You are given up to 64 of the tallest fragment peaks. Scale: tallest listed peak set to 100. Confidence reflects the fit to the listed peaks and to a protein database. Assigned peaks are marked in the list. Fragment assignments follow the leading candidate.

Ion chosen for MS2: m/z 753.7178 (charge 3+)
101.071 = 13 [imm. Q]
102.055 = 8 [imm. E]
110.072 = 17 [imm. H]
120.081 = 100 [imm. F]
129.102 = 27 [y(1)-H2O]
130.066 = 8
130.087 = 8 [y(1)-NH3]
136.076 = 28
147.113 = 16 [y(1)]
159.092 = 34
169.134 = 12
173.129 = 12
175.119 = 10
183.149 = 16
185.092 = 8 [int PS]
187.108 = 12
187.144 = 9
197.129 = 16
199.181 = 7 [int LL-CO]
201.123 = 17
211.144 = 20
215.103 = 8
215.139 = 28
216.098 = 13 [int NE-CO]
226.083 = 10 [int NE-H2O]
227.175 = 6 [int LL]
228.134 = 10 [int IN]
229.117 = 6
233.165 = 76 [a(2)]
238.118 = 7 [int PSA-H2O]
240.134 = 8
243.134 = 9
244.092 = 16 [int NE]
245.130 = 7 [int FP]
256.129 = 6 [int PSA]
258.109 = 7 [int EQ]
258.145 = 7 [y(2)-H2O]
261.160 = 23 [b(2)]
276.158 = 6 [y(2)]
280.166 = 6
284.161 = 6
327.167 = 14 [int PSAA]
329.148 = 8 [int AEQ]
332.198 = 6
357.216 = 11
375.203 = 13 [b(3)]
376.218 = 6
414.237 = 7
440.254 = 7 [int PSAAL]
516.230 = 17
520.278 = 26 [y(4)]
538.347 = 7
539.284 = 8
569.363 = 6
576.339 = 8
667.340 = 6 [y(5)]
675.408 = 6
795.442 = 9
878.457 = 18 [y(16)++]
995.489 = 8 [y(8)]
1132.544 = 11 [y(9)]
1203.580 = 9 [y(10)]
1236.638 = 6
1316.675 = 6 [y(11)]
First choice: FINEPSAALLAHAEQFPFEK [0.99]
PTMs: none | Formula: C106H155N25O30 | Calculated monoisotopic mass: 2258.1372 Da | Measured neutral mass: 2258.132 Da | Residues whose order the peaks leave open: F1-I2, P5-L9, A13-Q15, P17-F18

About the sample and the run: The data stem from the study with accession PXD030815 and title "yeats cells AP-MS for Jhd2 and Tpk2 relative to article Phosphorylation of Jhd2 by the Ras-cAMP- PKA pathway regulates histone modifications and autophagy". Sample: Saccharomyces cerevisiae. Experimental condition: material: affinity-purified protein complexes from cell lysate; medium: YPD rich medium; time: grown to OD600 1.0; extract: anti-FLAG or IgG bead affinity purification, on-bead trypsin digest. Proteolysis was carried out with trypsin. Fragmentation by HCD; spectra measured on Q Exactive HF.